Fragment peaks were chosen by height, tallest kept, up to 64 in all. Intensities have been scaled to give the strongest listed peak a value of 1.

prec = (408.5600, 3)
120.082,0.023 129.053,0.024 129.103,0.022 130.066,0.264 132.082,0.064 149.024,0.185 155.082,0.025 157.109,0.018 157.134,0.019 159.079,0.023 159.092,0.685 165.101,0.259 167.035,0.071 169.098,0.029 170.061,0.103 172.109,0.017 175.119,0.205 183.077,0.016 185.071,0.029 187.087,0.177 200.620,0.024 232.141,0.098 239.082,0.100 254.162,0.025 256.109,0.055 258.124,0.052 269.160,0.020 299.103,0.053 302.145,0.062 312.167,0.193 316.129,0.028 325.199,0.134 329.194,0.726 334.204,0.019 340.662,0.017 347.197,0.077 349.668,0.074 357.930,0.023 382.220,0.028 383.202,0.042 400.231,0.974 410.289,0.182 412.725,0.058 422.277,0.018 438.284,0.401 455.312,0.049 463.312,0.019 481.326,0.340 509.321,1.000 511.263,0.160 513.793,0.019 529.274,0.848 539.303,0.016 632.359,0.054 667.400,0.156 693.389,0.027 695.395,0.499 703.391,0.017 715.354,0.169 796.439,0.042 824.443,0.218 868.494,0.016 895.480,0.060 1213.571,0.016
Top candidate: RPALAWEAPGR, secure, 99%
Modifications: none
Formula: C55H86N18O14
Theoretical neutral mass: 1222.6571 Da
Cleavages seen: 9 of 10
Protein match: Dapper homolog 2 (DACT2, Q5SW24)
Measured neutral mass: 1222.658 Da
Stretches of unproven order: R1-P2
Assignments:
175.119  y_1+ +R
232.141  y_2+ +G
329.194  y_3+ +P
165.101  y_3++
400.231  y_4+ +A
200.620  y_4++
529.274  y_5+ +E
715.354  y_6+ +W
254.162  b_2+ +RP
325.199  b_3+ +A
438.284  b_4+ +L
509.321  b_5+ +A
695.395  b_6+ +W
824.443  b_7+ +E
412.725  b_7++
895.480  b_8+ +A
157.109  y_1-H2O+
312.167  y_3-NH3+
382.220  y_4-H2O+
383.202  y_4-NH3+
511.263  y_5-H2O+
349.668  y_6-NH3++
410.289  a_4+
481.326  a_5+
155.082  internal PG
169.098  internal PA
258.124  internal AW
316.129  internal WE
159.092  Imm-W

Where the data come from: This one is from Homo sapiens. The enzyme used for digestion was trypsin. Fragmentation technique: HCD.